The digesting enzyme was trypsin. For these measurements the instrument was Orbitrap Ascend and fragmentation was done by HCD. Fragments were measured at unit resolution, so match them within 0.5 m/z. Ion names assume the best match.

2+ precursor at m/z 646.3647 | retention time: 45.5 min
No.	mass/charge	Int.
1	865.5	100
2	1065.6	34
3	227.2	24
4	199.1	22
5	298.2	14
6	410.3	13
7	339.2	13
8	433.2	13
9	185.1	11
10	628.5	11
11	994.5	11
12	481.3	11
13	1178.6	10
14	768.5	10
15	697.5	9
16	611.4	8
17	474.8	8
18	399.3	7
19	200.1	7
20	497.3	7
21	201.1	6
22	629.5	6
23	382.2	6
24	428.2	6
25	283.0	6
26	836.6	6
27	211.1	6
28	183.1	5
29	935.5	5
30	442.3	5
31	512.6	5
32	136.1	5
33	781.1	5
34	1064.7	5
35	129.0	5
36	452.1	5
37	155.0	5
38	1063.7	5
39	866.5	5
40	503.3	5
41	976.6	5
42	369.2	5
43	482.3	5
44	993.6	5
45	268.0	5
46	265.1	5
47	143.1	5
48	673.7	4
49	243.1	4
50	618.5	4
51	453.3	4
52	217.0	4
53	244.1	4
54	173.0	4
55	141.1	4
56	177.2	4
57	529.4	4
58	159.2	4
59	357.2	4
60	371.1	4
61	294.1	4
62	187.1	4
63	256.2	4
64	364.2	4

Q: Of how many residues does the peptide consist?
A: It contains 13 residues.

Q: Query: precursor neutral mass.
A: 1290.715 Da = 2 × (m/z − 1.00728).

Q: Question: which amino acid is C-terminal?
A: Arginine, R.

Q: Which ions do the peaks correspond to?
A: 185.1 -> y1; 371.1 -> y3; 697.5 -> y7; 768.5 -> y8; 865.5 -> y9; 433.2 -> y9^2+; 994.5 -> y10; 1065.6 -> y11; 1178.6 -> y12; 227.2 -> b2; 298.2 -> b3; 410.3 -> b4-NH3; 199.1 -> a2; 399.3 -> a4; 866.5 -> y9 isotope

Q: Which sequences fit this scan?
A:
  LLAEPAGGLVGER(+10) | 99%

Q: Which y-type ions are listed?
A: y1, y3, y7, y8, y9, y10, y11 and y12.

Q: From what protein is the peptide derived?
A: Inositol-tetrakisphosphate 1-kinase (ITPK1, Q13572), residues 341 to 353.

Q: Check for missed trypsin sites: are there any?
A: No missed cleavages.

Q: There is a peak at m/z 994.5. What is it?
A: m/z: 994.5 | Ion: y10 | Description: the last 10 residues (EPAGGLVGER), charge 1+